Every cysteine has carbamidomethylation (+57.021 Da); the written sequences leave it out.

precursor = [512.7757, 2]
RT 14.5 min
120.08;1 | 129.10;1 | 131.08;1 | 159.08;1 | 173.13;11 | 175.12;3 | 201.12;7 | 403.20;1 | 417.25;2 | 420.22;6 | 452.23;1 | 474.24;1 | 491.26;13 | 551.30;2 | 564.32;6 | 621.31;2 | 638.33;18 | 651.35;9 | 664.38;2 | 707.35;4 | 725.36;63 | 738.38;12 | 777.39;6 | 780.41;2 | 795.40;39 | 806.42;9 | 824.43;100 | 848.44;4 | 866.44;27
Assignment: TVVSFAGTSR
Estimated probability: 99%
Lower-ranked matches: -
Modifications: none | Molecular formula: C44H73N13O15 | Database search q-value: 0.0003 | Protein's organism: Toxoplasma gondii
Fragment matches: y8 at 824.43, y7 at 725.36, y6 at 638.33, y5 at 491.26, a2 at 173.13, y8-H2O at 806.42, b2 at 201.12, y4 at 420.22, y7-H2O at 707.35, y1 at 175.12, y6-NH3 at 621.31, y5-NH3 at 474.24, y4-NH3 at 403.20, imm F at 120.08, internal GT-CO at 131.08, internal GT at 159.08

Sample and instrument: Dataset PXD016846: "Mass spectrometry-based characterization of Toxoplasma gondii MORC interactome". The study covers Toxoplasma gondii RH and Toxoplasma gondii PRU. Conditions of this sample: genotype: HA-Flag-tagged MORC, ku80 knockout; material: parasite cell extract, affinity purified eluate gel band; treatment: anti-FLAG pull-down of MORC. The proteins were cleaved with trypsin.